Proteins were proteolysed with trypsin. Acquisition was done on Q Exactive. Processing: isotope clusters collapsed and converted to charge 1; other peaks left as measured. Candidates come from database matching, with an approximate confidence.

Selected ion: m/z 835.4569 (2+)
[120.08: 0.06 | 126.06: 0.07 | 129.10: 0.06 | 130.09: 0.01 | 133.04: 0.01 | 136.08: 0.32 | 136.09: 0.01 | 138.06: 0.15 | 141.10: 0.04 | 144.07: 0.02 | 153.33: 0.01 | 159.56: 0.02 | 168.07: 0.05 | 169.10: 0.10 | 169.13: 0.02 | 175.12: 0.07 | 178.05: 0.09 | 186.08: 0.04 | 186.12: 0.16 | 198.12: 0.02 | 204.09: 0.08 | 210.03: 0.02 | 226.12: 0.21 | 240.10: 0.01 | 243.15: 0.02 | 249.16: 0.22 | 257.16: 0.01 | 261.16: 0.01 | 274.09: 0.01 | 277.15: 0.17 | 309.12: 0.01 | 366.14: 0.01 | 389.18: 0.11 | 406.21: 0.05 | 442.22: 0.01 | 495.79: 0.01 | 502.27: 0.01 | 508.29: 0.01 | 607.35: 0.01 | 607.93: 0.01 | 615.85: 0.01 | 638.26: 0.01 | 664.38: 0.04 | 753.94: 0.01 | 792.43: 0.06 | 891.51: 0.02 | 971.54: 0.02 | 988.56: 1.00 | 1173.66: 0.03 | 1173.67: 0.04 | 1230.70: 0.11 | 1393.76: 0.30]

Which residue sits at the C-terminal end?
R (arginine).

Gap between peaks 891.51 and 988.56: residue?
It works out to 97.05, which fits proline (P) (residue mass 97.05).

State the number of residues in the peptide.
Number of residues: 14.

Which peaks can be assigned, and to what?
y1 175.12 | y4 508.29 | y5 607.35 | y6 664.38 | y7 792.43 | y8 891.51 | y9 988.56 | y10 1173.67 | y11 1230.70 | y11 2+ 615.85 | y12 1393.76 | y13 2+ 753.94 | b2 277.15 | y2-NH3 257.16 | y9-NH3 971.54 | a2 249.16 | internal GK[+57.0215] 243.15 | internal YGK[+57.0215] 406.21 | imm Y 136.08

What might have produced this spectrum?
YIYGK[+57.0215]PVQGVAYVR (confidence 0.90)

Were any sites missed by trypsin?
No, none.

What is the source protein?
Complement C4-A (C4A, P0C0L4), residues 270 to 283; number of other genes with the same peptide: 1.

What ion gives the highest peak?
The ion y9 accounts for m/z 988.56: the last 9 residues (PVQGVAYVR), charge 1+.

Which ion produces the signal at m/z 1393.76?
The signal at m/z 1393.76 corresponds to y12, namely the last 12 residues (YGKPVQGVAYVR), charge 1+.